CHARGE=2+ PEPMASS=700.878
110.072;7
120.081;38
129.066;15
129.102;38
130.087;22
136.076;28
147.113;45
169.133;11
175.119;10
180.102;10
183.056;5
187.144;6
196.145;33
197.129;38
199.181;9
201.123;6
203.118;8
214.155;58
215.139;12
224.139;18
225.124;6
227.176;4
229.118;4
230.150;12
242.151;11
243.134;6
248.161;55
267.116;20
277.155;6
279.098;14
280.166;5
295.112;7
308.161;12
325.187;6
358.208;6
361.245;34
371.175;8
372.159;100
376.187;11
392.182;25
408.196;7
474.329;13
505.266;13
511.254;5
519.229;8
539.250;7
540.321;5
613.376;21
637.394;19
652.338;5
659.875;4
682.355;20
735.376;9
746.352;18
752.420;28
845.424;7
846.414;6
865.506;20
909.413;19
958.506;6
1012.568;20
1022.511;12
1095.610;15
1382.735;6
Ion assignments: 147.113 is y1, 248.161 is y2, 361.245 is y3, 474.329 is y4, 637.394 is y5, 752.420 is y6, 865.506 is y7, 1012.568 is y8, 242.151 is b2, 129.102 is y1-H2O, 130.087 is y1-NH3, 230.150 is y2-H2O, 1095.610 is y9-CH4SO, 224.139 is b2-H2O, 225.124 is b2-NH3, 325.187 is b3-CH4SO, 371.175 is b3-H2O, 372.159 is b3-NH3, 519.229 is b4-NH3, 746.352 is b6-H2O, 909.413 is b7-H2O, 1022.511 is b8-H2O, 214.155 is a2, 187.144 is internal-LT-CO, 197.129 is internal-LT-H2O, 199.181 is internal-LL-CO, 201.123 is internal-LD-CO, 215.139 is internal-LT, 227.176 is internal-LL, 229.118 is internal-LD, 267.116 is internal-M[+15.9949]F-CO, 277.155 is internal-YL, 279.098 is internal-DY, 295.112 is internal-M[+15.9949]F, 376.187 is internal-FLD, 392.182 is internal-LDY, 408.196 is internal-IM[+15.9949]F, 505.266 is internal-LDYL, 539.250 is internal-FLDY, 120.081 is imm. F, 136.076 is imm. Y
Call: QIM[+15.9949]FLDYLLTK (secure, 99%)
Elemental formula: C66H105N13O18S
Explained intensity: 79%
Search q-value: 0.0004
Residues the ladder does not order: Q1-I2

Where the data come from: The study covers Spodoptera frugiperda and Trichoplusia ni. Experimental condition: strain: Sf21; material: cells; extract: tryptic peptides, high pH reversed-phase prefractionated; method: MaxQuant Andromeda peak list, HCD FTMS. The peptides come from proteins digested with trypsin. Peaks come from MaxQuant's processed lists, in which most multiply charged fragments are given as 1+.